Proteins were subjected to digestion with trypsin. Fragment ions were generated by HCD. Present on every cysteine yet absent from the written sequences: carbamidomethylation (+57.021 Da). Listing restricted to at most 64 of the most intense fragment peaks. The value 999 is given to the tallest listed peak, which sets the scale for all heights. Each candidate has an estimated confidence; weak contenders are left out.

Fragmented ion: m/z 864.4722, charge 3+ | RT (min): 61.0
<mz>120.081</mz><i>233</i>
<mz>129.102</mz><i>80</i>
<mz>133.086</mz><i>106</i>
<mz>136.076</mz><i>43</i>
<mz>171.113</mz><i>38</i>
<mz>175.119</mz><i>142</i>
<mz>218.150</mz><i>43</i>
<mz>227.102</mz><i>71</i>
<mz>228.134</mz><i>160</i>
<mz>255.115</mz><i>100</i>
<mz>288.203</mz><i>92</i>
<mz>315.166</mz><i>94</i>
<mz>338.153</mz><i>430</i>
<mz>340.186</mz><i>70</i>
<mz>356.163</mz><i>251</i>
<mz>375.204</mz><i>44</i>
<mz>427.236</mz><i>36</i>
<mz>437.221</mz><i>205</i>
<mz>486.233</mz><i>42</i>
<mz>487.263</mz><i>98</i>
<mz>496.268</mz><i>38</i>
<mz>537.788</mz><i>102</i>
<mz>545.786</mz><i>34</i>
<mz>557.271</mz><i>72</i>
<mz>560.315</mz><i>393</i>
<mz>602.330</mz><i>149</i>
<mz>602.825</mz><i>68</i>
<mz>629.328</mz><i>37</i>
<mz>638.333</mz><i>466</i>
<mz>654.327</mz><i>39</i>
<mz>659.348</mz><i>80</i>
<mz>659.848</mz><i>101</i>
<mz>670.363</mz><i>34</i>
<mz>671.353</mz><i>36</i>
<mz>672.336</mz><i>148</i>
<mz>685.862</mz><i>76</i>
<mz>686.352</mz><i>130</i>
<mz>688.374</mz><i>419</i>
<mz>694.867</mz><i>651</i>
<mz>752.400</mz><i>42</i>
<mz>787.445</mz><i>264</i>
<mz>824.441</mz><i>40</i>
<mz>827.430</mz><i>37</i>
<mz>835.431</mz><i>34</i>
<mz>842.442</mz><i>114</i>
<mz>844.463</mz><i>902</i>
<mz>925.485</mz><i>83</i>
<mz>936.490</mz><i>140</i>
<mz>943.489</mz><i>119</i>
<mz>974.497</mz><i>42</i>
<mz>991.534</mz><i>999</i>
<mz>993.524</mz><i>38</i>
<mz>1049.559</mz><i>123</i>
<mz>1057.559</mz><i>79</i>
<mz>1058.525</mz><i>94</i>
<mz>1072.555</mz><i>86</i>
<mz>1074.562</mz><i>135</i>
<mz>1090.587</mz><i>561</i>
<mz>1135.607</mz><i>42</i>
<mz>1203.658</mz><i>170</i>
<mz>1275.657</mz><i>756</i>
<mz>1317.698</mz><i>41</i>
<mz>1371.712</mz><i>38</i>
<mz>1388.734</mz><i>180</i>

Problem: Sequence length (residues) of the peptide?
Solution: Length: 25 residues.

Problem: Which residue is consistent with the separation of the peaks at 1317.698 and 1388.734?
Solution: Measured gap 71.036 versus residue mass 71.037: a match to alanine (A).

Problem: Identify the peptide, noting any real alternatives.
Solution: GLGSPLM(ox)GLTFINALVFGVQGNTLR - confident

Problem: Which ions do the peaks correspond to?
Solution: imm F 120.081, b2 171.113, y1 175.119, b3 228.134, y2 288.203, b4 315.166, int(FIN) 375.204, y9-H2O^2 487.263, y9^2 496.268, y5 560.315, int(PLM(ox)GLT) 629.328, b7-H2O 654.327, y6-H2O 670.363, y6-NH3 671.353, b7 672.336, y6 688.374, y7 787.445, b9-H2O 824.441, y8-NH3 827.430, b9 842.442, y8 844.463, b10-H2O 925.485, b10 943.489, y9-NH3 974.497, y9 991.534, b11-H2O 1072.555, y10 1090.587, b12 1203.658, b13 1317.698, b14-NH3 1371.712, b14 1388.734

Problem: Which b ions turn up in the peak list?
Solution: b2, b3, b4, b7, b9, b10, b12, b13 and b14.

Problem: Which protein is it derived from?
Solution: Mitochondrial basic amino acids transporter (SLC25A29, Q8N8R3), residues 61 to 85.

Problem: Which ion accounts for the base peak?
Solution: At m/z 991.534: y9, corresponding to the last 9 residues (FGVQGNTLR), charge 1+.

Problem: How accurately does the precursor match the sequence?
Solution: The m/z should be 864.4720 in theory, so the error is +0.2 ppm.